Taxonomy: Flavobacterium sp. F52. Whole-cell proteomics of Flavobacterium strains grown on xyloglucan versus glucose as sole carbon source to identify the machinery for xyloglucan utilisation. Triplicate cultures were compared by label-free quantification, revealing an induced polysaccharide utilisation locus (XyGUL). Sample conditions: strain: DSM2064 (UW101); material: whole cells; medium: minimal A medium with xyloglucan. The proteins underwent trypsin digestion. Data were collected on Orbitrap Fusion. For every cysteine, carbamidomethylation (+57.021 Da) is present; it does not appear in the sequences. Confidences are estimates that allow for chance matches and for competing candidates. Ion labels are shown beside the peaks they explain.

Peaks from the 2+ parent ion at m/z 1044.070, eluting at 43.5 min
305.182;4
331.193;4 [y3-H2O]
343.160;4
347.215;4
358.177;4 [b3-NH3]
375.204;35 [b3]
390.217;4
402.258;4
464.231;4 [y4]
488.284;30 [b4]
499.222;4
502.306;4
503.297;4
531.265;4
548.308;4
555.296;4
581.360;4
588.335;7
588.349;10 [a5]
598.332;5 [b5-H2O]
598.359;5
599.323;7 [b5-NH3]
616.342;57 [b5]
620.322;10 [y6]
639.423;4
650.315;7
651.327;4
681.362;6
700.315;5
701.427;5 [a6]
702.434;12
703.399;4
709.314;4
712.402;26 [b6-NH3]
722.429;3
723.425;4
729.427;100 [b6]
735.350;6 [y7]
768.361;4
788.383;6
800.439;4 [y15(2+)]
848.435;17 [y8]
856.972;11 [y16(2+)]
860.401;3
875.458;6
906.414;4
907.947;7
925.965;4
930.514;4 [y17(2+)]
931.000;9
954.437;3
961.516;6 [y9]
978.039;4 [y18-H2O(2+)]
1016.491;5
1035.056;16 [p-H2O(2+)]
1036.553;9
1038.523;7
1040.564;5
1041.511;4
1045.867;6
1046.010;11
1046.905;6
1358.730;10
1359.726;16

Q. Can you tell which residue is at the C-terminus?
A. The residue is lysine (K).

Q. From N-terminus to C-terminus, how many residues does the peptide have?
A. Residue count: 19.

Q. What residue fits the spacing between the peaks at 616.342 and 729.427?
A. The spacing comes out at 113.085. That corresponds to leucine or isoleucine (L/I), residue mass 113.084.

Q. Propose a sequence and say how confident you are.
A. NLFLQIPNSVIIDGVDTTK - almost certain

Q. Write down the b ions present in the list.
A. b3, b4, b5 and b6.

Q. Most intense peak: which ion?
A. The peak at m/z 729.427 is b6: the first 6 residues (NLFLQI), charge 1+.